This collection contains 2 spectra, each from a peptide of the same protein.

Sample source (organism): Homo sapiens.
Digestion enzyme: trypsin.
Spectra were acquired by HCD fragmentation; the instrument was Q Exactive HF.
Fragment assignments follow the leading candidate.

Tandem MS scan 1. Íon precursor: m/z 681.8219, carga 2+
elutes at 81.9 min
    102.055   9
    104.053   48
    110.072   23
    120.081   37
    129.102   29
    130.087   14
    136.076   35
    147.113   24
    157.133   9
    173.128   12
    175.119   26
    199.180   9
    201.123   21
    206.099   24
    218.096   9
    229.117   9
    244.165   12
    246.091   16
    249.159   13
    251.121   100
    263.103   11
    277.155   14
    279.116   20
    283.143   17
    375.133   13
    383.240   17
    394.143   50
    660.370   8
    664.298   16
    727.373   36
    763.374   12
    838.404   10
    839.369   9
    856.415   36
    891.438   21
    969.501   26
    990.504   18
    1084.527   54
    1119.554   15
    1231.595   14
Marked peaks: 102.06 immonium E, 104.05 immonium M, 110.07 immonium H, 120.08 immonium F, 129.10 y1-H2O, 130.09 y1-NH3, 147.11 y1, 201.12 DL-CO internal, 229.12 DL internal, 251.12 a2, 263.10 FD internal, 279.12 b2, 383.24 y3, 394.14 b3, 727.37 y6, 838.40 y7-H2O, 856.42 y7, 969.50 y8, 1084.53 y9, 1231.60 y10
Peptide candidates: {"MFDLETNEHVK": 0.99}
Probable co-eluting peptide: NMEVQVTQEMR [z=2] - 175.12 y1, 246.09 b2, 375.13 b3, 763.37 y6, 891.44 y7, 990.50 y8, 1119.55 y9

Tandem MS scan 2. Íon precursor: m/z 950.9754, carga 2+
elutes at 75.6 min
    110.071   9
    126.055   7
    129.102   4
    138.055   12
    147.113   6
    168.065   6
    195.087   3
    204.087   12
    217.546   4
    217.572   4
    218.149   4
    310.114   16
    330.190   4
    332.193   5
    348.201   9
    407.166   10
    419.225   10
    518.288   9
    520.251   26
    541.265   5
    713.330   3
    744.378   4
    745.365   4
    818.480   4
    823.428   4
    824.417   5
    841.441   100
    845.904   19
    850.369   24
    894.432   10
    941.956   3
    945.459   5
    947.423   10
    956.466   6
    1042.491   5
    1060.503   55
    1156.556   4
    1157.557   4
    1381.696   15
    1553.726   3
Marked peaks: 110.07 immonium H, 129.10 y1-H2O, 147.11 y1, 195.09 HG internal, 218.15 y2, 310.11 HGD internal, 330.19 b3-H2O, 332.19 y3, 348.20 b3, 407.17 PHGD internal, 419.23 y4, 518.29 y5, 520.25 b5, 745.37 b7, 823.43 y8-H2O, 824.42 y8-NH3, 841.44 y8, 845.90 y16++, 894.43 y17++, 956.47 y9, 1042.49 b10-H2O, 1060.50 b10, 1157.56 b11, 1381.70 y13
Peptide candidates: {"IPHGDPQSLDPPEVSNAK": 0.99}

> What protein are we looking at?
A-type potassium channel modulatory protein DPP6 (DPP6, P42658).

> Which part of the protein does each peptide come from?
IPHGDPQSLDPPEVSNAK (224-241), MFDLETNEHVK (573-583).

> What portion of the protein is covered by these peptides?
The covered part amounts to 29 of 865 residues (3%).